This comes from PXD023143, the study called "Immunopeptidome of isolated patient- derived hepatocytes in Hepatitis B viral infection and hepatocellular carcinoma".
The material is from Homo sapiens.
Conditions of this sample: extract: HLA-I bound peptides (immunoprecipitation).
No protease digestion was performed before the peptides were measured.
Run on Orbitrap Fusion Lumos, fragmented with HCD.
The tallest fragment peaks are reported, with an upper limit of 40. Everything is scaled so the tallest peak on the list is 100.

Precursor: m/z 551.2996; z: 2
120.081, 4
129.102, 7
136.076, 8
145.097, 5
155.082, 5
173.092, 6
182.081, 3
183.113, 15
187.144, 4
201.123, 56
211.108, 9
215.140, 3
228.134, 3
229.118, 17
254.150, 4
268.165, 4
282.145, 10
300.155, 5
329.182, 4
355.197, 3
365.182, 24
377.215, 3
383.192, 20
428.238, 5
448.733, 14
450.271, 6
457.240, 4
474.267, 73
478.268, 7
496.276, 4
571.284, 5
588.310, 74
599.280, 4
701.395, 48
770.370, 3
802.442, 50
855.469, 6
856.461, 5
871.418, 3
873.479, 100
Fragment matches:
377.215 → y3
474.267 → y4
588.310 → y5
701.395 → y6
802.442 → y7
873.479 → y8
229.118 → b2
300.155 → b3
457.240 → y4-NH3
571.284 → y5-NH3
855.469 → y8-H2O
856.461 → y8-NH3
428.238 → y8-H2O++
478.268 → y9-NH3++
211.108 → b2-H2O
282.145 → b3-H2O
383.192 → b4-H2O
496.276 → b5-H2O
201.123 → a2
145.097 → internal AT-CO
155.082 → internal AT-H2O
173.092 → internal AT
187.144 → internal TL-CO
215.140 → internal TL
228.134 → internal LN
329.182 → internal TLN
Hits:
1. EVATLNPTTR	0.99
PTMs: none
Elemental formula: C46H80N14O17
Monoisotopic mass: 1100.5826 Da
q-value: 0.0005
From protein: Stabilin-1 (STAB1, Q9NY15)
Position in protein: 1073-1082
Organism: Homo sapiens